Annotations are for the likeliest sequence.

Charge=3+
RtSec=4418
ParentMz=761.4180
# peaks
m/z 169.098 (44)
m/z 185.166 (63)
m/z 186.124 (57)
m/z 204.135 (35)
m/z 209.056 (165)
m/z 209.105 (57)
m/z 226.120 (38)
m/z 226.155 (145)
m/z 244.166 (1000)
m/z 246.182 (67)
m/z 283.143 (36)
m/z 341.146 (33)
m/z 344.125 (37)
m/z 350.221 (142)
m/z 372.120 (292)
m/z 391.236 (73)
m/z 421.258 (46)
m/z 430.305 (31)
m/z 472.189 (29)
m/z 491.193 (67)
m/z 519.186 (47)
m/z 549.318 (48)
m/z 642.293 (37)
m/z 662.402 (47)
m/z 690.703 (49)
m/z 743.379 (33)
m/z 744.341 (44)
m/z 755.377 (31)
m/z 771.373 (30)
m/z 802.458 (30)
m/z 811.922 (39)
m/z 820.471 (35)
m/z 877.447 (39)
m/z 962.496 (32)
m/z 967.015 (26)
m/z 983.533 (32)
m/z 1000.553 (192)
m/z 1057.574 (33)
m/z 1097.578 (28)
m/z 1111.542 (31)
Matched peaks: [(246.182, "y2+"), (430.305, "y4+"), (1000.553, "y9+"), (967.015, "y17++"), (690.703, "y18+++"), (350.221, "b3+"), (421.258, "b4+"), (549.318, "b5+"), (662.402, "b6+"), (820.471, "b8+"), (983.533, "b9+"), (1097.578, "b10+"), (811.922, "b14++"), (877.447, "b15++"), (962.496, "b17++"), (802.458, "b8-H2O+"), (185.166, "a2+"), (341.146, "internal-PNE"), (472.189, "internal-PNEM"), (642.293, "internal-PNEMVA")]
First choice: VLHAQISAYNK[Carbamidomethyl]PNEMVALVK
Probability correct: 0.70

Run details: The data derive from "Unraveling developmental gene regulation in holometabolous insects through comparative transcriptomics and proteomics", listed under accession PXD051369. Organism: Bombyx mori. Recorded for this sample: material: whole animal; time: pupa, day 3 post-pupation; stage: pupa. Protease used: trypsin. Run on Orbitrap Exploris 480, fragmented with HCD.